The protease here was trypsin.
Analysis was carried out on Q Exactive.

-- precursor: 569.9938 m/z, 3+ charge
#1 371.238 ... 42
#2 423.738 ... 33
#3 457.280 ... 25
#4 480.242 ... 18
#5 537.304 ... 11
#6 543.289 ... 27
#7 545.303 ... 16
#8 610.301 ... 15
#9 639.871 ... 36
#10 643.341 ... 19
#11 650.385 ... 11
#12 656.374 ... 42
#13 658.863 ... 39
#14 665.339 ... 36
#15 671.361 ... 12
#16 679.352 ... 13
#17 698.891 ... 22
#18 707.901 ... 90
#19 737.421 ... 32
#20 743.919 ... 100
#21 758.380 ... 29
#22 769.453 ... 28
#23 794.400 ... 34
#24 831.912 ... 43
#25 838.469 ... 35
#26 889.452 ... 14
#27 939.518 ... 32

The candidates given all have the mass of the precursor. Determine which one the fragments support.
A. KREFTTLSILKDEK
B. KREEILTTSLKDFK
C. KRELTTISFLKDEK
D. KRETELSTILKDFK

Choose B, KREEILTTSLKDFK. b and y ions matched to peaks: 0 for A, 9 for B, 0 for C and 3 for D.

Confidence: 99%
Fragment annotation:
ion	m/z
y4	537.304
b4	543.289
y5	650.385
b5	656.374
b12-H2O++	698.891
b12++	707.901
y6	737.421
b6	769.453
y7	838.469
y8	939.518